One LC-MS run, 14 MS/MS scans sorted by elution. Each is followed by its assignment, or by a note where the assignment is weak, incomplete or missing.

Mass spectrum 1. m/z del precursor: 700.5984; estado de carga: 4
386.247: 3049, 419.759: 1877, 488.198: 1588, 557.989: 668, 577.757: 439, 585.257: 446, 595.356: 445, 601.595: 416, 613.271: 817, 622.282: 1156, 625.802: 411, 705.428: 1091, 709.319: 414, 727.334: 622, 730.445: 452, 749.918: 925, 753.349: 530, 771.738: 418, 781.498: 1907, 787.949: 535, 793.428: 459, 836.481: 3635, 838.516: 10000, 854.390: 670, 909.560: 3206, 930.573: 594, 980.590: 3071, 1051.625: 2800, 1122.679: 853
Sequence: AAEDTPPATASSDSSSTTAAAAPAK(cam)VPAAK (very weak)
Peak assignments:
386.247: y4
838.516: y8
419.759: y8²⁺
909.560: y9
980.590: y10
1051.625: y11
1122.679: y12
749.918: y16²⁺
793.428: y17²⁺
488.198: b5
585.257: b6
753.349: b8
854.390: b9

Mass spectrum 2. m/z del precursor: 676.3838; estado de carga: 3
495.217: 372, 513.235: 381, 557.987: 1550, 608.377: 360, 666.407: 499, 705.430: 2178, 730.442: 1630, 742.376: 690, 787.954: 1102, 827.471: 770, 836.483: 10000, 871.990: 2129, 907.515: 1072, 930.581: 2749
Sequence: AAAAAPDGATATKPKPPPIGPK (strong)
Precursor mass error: +4.2 ppm
Share of listed intensity explained: 90%
Peak assignments:
608.377: y6
705.430: y7
930.581: y9
666.407: y13²⁺
730.442: y15²⁺
787.954: y16²⁺
836.483: y17²⁺
871.990: y18²⁺
907.515: y19²⁺
827.471: y17-H2O²⁺
513.235: internal-PDGATA

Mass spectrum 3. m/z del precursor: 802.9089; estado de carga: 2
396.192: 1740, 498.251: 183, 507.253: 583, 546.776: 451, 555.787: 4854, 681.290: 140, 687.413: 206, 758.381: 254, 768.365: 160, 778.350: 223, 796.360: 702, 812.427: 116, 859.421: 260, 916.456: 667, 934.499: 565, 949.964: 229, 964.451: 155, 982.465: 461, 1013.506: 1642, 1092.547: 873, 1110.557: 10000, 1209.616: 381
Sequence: TFFVPPGTGGGGGGTPAK (strong)
Precursor mass error: +2.4 ppm
Share of listed intensity explained: 88%
Peak assignments:
758.381: y10
859.421: y11
916.456: y12
1013.506: y13
507.253: y13²⁺
1110.557: y14
555.787: y14²⁺
1209.616: y15
396.192: b3
498.251: y13-H2O²⁺
1092.547: y14-H2O
546.776: y14-H2O²⁺

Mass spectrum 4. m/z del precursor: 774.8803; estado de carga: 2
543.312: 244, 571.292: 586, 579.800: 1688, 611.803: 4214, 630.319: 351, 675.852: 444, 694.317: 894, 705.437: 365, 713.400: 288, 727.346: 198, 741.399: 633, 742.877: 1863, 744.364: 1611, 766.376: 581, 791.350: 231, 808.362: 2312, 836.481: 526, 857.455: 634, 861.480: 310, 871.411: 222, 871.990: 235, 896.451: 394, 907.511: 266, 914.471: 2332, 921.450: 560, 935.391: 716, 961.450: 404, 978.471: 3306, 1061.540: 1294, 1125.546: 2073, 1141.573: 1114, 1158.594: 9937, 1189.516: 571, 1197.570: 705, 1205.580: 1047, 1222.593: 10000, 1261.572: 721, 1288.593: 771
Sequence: TD(-h2o)KPFGINGSM(ox)DLR (moderate) or T(-h2o)DKPFGINGSM(ox)DLR (very weak)
Positional isomers that this scan does not fully resolve.
Peak assignments (top candidate):
694.317: y6
808.362: y7
921.450: y8
978.471: y9
1125.546: y10
1222.593: y11
611.803: y11²⁺
675.852: y12²⁺
571.292: b5
741.399: b7
1261.572: b12
791.350: y7-NH3
857.455: y8-CH4SO
914.471: y9-CH4SO
961.450: y9-NH3
1061.540: y10-CH4SO
1158.594: y11-CH4SO
1205.580: y11-NH3
579.800: y11-CH4SO²⁺
1197.570: b12-CH4SO
713.400: a7
766.376: parent-NH3²⁺

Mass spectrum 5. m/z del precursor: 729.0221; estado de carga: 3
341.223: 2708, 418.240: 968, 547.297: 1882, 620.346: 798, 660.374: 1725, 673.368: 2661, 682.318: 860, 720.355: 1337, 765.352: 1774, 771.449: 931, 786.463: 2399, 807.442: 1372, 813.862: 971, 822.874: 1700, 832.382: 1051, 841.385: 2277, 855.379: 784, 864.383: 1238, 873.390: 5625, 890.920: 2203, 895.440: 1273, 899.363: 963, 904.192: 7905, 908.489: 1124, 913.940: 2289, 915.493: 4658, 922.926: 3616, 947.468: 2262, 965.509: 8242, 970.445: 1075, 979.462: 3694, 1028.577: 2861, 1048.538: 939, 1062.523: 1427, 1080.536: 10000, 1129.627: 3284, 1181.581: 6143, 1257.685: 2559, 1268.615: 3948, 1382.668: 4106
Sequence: NLLVTDM(ox)NSTN(deam)GTFIEDKR (very strong)
Precursor mass error: +3.5 ppm
Share of listed intensity explained: 62%
Peak assignments:
418.240: y3
660.374: y5
807.442: y6
908.489: y7
965.509: y8
1080.536: y9
1181.581: y10
1268.615: y11
1382.668: y12
765.352: y13²⁺
822.874: y14²⁺
873.390: y15²⁺
922.926: y16²⁺
979.462: y17²⁺
341.223: b3
1062.523: y9-H2O
813.862: y14-H2O²⁺
841.385: y15-CH4SO²⁺
864.383: y15-H2O²⁺
890.920: y16-CH4SO²⁺
947.468: y17-CH4SO²⁺

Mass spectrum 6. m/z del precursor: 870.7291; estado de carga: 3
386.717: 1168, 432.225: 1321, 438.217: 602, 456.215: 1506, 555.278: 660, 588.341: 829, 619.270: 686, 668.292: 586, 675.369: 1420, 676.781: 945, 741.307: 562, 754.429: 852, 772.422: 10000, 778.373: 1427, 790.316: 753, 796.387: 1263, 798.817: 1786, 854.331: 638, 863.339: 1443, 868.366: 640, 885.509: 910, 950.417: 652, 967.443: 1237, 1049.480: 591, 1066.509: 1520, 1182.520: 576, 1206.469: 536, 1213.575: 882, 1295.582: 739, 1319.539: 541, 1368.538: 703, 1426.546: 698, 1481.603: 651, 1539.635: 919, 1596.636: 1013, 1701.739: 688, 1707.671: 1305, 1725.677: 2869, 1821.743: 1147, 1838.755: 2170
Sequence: NNAGYPHNVVFDEDEIPSGVDVAK and an aluminium ion in place of three protons (+23.958 Da), position not fixed by the fragments (weak)
Peak assignments:
588.341: y6
675.369: y7
772.422: y8
386.717: y8²⁺
885.509: y9
868.366: b8
967.443: b9
1066.509: b10
1213.575: b11
676.781: b12²⁺
1481.603: b13
741.307: b13²⁺
1596.636: b14
798.817: b14²⁺
1725.677: b15
863.339: b15²⁺
1838.755: b16
950.417: b9-NH3
1049.480: b10-NH3
790.316: b14-NH3²⁺
1707.671: b15-H2O
854.331: b15-H2O²⁺
1821.743: b16-NH3
555.278: internal-PSGVDV

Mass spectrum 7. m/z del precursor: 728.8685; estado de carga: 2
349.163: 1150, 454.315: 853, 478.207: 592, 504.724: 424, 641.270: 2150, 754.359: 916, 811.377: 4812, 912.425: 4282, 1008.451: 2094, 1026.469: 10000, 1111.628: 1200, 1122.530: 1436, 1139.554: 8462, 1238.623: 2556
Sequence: FAVLNTGIYE(me)C(cam)R (moderate) or FAVLNTGIYEC(cam)R(me) (very weak)
Positional isomers that this scan does not fully resolve.
Peak assignments (top candidate):
478.207: y3
641.270: y4
754.359: y5
811.377: y6
912.425: y7
1026.469: y8
1139.554: y9
1238.623: y10
1008.451: y8-H2O
1122.530: y9-NH3

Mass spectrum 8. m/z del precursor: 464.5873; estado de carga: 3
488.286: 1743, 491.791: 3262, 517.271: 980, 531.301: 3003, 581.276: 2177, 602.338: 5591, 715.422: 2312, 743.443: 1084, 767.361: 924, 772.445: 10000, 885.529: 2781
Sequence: FFDPLGLAGK(cam)NR (moderate)
Peak assignments:
531.301: y4
602.338: y5
715.422: y6
772.445: y7
885.529: y8
491.791: y9²⁺

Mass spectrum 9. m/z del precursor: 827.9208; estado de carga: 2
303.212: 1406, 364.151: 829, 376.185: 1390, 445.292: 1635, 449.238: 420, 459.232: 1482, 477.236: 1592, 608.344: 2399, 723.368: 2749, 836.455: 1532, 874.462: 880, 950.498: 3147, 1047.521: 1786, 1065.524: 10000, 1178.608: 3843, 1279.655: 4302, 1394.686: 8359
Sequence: LFDTIDNLDYAAK(fo)K (strong)
Precursor mass error: +1.2 ppm
Share of listed intensity explained: 89%
Peak assignments:
608.344: y5
723.368: y6
836.455: y7
950.498: y8
1065.524: y9
1178.608: y10
1279.655: y11
1394.686: y12
376.185: b3
477.236: b4
1047.521: y9-H2O
449.238: a4
364.151: internal-FDT

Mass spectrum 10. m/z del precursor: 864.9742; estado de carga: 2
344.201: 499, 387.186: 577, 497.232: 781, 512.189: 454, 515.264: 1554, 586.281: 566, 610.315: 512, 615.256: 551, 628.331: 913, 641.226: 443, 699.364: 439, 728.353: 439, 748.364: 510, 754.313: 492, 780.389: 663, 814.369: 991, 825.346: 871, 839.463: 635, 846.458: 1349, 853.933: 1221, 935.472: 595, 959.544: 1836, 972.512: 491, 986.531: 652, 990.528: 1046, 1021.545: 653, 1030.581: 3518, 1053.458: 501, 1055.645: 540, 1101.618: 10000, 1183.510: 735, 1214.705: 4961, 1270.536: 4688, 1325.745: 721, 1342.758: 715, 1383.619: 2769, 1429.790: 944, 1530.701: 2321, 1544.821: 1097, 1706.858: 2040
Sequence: ALDSQIAALSEDIVK(fo)K (moderate) or ALDSQIAALS(fo)EDIVKK (very weak)
Positional isomers that this scan does not fully resolve.
Peak assignments (top candidate):
846.458: y7
959.544: y8
1030.581: y9
1101.618: y10
1214.705: y11
1342.758: y12
1429.790: y13
1544.821: y14
387.186: b4
628.331: b6
699.364: b7
1325.745: y12-NH3
497.232: b5-H2O
610.315: b6-H2O

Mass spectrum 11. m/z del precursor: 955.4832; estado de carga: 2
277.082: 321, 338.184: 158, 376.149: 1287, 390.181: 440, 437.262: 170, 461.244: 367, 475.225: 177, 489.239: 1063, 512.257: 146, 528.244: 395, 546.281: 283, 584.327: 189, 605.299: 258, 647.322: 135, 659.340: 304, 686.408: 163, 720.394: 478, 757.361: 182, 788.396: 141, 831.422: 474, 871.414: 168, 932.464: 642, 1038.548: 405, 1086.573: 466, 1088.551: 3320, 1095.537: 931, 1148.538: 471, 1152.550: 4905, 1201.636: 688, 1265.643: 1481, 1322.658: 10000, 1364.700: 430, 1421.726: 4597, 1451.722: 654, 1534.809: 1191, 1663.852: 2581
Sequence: VM(ox)ELVGLGYTGW(kyn)FVYR (strong)
Precursor mass error: +3.9 ppm
Share of listed intensity explained: 72%
Peak assignments:
338.184: y2
584.327: y4
831.422: y6
932.464: y7
1095.537: y8
1152.550: y9
1265.643: y10
1322.658: y11
1421.726: y12
1534.809: y13
1663.852: y14
489.239: b4
757.361: y5-NH3
461.244: a4

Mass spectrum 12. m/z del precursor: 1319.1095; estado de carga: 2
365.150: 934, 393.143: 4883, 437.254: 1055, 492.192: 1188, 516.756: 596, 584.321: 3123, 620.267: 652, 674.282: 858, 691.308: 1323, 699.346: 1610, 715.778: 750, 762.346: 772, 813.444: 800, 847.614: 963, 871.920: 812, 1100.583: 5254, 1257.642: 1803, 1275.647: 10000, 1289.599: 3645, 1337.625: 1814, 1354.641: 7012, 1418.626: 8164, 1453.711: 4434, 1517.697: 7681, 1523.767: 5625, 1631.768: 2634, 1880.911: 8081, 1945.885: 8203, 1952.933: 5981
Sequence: NDYVQAANELVENM(ox)SELDFYVR selected as M+2 (moderate) or NDYVQAAN(deam)ELVENM(ox)SELDFYVR selected as M+1 (very weak)
The extra dalton could be deamidation or an isotope peak.
Peak assignments (top candidate):
437.254: y3
584.321: y4
699.346: y5
1289.599: y10
1418.626: y11
1517.697: y12
393.143: b3
620.267: b5
691.308: b6
762.346: b7
1354.641: y11-CH4SO
1453.711: y12-CH4SO
1880.911: y16-CH4SO
674.282: b6-NH3
365.150: a3

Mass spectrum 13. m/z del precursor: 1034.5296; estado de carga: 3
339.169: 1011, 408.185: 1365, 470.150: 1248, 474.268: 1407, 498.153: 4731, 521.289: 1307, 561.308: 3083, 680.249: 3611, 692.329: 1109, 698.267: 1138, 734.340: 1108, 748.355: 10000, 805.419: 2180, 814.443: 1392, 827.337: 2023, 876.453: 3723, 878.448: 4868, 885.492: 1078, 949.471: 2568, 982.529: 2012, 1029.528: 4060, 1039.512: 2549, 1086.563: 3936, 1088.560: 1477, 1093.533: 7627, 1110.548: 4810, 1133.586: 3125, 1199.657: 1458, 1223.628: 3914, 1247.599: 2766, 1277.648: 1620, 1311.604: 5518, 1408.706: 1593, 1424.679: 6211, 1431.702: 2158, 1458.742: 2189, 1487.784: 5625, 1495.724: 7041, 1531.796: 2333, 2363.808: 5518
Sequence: VDDKYAIGSLAFAGVVALW(diox)GSAGM(ox)ISAIDR (weak)
Peak assignments:
474.268: y4
561.308: y5
878.448: y8
1093.533: y11
1311.604: y12
1424.679: y13
1495.724: y14
748.355: y14²⁺
692.329: b6
805.419: b7
949.471: b9
1133.586: b11
1408.706: b14
814.443: y8-CH4SO
1029.528: y11-CH4SO
1247.599: y12-CH4SO

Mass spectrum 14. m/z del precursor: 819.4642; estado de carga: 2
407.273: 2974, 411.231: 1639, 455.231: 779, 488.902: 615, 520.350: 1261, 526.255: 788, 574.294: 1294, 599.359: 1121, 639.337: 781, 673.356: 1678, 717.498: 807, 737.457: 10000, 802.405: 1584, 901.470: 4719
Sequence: LDPLEAYVPPVILAQ (weak)
Peak assignments:
737.457: y7
639.337: b6
802.405: b7
901.470: b8
520.350: internal-PPVIL
673.356: internal-PLEAYV

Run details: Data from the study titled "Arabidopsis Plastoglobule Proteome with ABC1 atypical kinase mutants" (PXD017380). The sample is from Arabidopsis thaliana. The sample: strain: Col-0; time: 2.5 weeks growth; medium: soil, 16 hour photoperiod. The proteins underwent trypsin digestion. The peptides were measured on Q Exactive.